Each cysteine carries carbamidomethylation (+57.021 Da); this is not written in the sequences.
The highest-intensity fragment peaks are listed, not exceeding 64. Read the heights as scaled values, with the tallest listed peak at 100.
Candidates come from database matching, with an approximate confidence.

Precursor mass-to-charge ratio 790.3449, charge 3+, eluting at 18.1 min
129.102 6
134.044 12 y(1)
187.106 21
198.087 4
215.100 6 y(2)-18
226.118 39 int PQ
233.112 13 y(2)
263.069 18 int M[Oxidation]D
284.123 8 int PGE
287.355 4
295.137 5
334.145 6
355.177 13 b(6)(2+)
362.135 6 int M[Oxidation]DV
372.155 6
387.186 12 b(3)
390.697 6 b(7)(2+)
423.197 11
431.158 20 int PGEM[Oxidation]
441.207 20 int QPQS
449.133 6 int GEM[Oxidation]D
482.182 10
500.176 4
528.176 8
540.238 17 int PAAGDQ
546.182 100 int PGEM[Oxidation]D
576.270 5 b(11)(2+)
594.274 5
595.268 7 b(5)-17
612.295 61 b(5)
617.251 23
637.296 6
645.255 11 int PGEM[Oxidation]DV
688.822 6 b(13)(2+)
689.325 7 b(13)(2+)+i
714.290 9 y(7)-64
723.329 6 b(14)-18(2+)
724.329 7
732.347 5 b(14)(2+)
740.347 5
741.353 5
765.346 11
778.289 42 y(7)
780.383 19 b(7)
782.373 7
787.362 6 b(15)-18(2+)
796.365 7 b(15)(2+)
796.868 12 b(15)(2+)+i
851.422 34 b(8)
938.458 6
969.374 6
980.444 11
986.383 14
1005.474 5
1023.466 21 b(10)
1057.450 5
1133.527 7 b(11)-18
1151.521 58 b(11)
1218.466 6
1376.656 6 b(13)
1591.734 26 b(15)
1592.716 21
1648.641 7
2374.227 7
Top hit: KEEPQPAAGDQPQSQPGEM[Oxidation]DVD
Confidence in the match: 99%
Mods: oxidation on M19; Molecular formula: C96H149N27O41S; Theoretical neutral mass: 2368.0125 Da; Matched intensity: 73%; Protein match: Heat shock protein 110 (hsp-110, Q05036); Measured neutral mass: 2368.013 Da

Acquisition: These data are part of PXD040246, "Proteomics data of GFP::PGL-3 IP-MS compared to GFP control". Species: Caenorhabditis elegans. Sample details: material: embryos; treatment: heat stress (26 °C); extract: GFP-Trap immunoprecipitation. Digest: trypsin. The mass spectrometer used was Orbitrap Exploris 480, with HCD as the fragmentation method.